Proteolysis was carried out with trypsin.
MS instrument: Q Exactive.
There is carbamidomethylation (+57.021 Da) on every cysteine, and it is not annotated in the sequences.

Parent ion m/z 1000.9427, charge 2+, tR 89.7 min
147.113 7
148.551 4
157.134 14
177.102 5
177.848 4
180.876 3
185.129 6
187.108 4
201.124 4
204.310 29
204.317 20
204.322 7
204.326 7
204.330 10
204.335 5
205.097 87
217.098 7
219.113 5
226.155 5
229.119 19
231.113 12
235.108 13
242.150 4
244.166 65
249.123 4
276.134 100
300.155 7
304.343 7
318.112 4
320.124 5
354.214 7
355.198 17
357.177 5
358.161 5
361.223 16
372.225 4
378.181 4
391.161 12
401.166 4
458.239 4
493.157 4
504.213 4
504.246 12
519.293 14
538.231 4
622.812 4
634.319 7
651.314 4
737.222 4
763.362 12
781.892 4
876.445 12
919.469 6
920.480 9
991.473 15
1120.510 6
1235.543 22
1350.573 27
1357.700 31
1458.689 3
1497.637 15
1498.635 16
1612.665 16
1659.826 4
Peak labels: y1 +K (147.11), y2 +P (244.17), y3 +Q (372.23), y4 +F (519.29), y5 +D (634.32), y6 +E (763.36), y7 +L (876.45), y8 +D (991.47), y9 +E (1120.51), y10 +D (1235.54), y11 +D (1350.57), y12 +F (1497.64), y13 +N(+0.98) (1612.67), b2 +FG (205.10), b3 +A (276.13), b5 +LN(+0.98) (504.25), b6 +F (651.31), y2-H2O (226.16), y3-H2O (354.21), y3-NH3 (355.20), a2 (177.10), internal AL-CO (157.13), internal AL (185.13), internal LN(+0.98)-CO (201.12), internal LN(+0.98) (229.12), internal GAL (242.15), internal ALN(+0.98) (300.16), internal GALN(+0.98) (357.18), internal EDL (358.16), internal DFQ (391.16), internal N(+0.98)FDD (493.16), y12 iso1 (1498.64)
What it could be:
1) FGALN(+0.98)FDDEDLEDFQPK - near certain
PTMs: deamidation on N5
Molecular formula: C90H125N19O33
Calculated monoisotopic mass: 1999.8687 Da
Explained intensity: 69%
Cleavages seen: 15 of 16
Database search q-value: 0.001
Observed mass: 1999.871 Da